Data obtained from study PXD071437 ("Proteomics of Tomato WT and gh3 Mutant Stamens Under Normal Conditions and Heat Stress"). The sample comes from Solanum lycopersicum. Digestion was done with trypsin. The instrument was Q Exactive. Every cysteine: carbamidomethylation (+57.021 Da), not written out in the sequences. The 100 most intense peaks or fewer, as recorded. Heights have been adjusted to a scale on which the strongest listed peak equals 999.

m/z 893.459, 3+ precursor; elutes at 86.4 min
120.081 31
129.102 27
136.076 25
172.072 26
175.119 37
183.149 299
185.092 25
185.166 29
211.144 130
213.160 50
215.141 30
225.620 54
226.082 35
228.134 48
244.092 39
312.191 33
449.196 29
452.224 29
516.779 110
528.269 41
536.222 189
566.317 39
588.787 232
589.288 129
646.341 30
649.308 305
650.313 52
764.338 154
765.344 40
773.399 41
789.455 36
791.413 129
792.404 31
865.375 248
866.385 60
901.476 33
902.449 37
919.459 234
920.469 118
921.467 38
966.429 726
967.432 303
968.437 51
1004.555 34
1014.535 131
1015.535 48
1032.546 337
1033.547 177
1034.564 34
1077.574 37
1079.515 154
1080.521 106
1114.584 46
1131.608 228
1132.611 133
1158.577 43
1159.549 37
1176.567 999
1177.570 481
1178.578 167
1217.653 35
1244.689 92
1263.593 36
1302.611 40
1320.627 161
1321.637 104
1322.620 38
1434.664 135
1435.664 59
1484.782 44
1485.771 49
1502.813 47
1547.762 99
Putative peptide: ENPLTHVQIVLNGSPITTDLSCNR (very high, 99%)
Modified residues: only the fixed ones; Chemical formula: C113H188N34O39S; Calculated mass: 2677.3494 Da; Share of listed intensity explained: 95%; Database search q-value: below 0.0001; Protein match: Uncharacterized protein (A0A3Q7I8R1); Species: Solanum lycopersicum; Neutral mass: 2677.355 Da
Marked peaks:
172.072 → int. NG
175.119 → y1
183.149 → int. PL-CO
185.092 → int. SP
185.166 → int. IV-CO
211.144 → int. PL
213.160 → int. IV
215.141 → int. LT
226.082 → b2-H2O
228.134 → int. VQ
244.092 → b2
312.191 → int. PLT
449.196 → y3
516.779 → b9++
528.269 → int. PITTD
536.222 → y4
566.317 → b10++
588.787 → y10++
589.288 → y10++ isotope
649.308 → y5
650.313 → y5 isotope
764.338 → y6
765.344 → y6 isotope
773.399 → b7-H2O
791.413 → b7
865.375 → y7
866.385 → y7 isotope
902.449 → b8-NH3
919.459 → b8
920.469 → b8 isotope
921.467 → b8 2nd isotope
966.429 → y8
967.432 → y8 isotope
968.437 → y8 2nd isotope
1004.555 → a9
1014.535 → b9-H2O
1015.535 → b9-H2O isotope
1032.546 → b9
1033.547 → b9 isotope
1079.515 → y9
1080.521 → y9 isotope
1114.584 → b10-NH3
1131.608 → b10
1132.611 → b10 isotope
1158.577 → y10-H2O
1159.549 → y10-NH3
1176.567 → y10
1177.570 → y10 isotope
1178.578 → y10 2nd isotope
1244.689 → b11
1263.593 → y11
1302.611 → y12-H2O
1320.627 → y12
1321.637 → y12 isotope
1434.664 → y13
1435.664 → y13 isotope
1484.782 → b14-H2O
1485.771 → b14-NH3
1502.813 → b14
1547.762 → y14